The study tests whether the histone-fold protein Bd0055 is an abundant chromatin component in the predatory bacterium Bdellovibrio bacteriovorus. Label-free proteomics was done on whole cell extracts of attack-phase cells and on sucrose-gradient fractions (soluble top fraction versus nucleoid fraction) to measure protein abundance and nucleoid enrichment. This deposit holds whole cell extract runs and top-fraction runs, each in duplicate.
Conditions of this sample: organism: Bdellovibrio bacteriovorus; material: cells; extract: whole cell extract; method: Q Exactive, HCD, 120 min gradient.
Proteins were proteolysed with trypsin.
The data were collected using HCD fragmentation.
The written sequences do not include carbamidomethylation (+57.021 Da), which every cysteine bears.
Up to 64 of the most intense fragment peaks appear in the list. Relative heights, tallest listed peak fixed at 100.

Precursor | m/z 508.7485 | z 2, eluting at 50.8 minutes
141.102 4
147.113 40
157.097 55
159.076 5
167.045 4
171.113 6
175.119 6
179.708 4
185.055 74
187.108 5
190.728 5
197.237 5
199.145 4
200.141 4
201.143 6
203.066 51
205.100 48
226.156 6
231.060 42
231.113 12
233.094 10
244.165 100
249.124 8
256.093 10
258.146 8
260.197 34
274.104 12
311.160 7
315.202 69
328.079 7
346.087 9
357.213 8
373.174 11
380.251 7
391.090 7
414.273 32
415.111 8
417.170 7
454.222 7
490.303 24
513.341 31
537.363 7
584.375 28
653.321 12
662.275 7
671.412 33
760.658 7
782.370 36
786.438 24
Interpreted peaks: y1 +K (147.113), y2 +P (244.165), y3 +A (315.202), y4 +V (414.273), y5 +V (513.341), y6 +A (584.375), y7 +S (671.412), y8 +D (786.438), b2 +DD (231.060), b3 +D (346.087), y2-H2O (226.156), b3-H2O (328.079), b4-H2O (415.111), a2 (203.066), int. SA (159.076), int. AV (171.113), int. VV (199.145), int. DSA-H2O (256.093), int. SAV (258.146), int. DSA (274.104), int. SAVV (357.213), int. DSAV (373.174)
Call: DDDSAVVAPK 99%
Formula: C42H69N11O18
Calculated mass: 1015.4822 Da
Precursor error: +0.2 ppm
Matched intensity: 57%
Species: Bdellovibrio bacteriovorus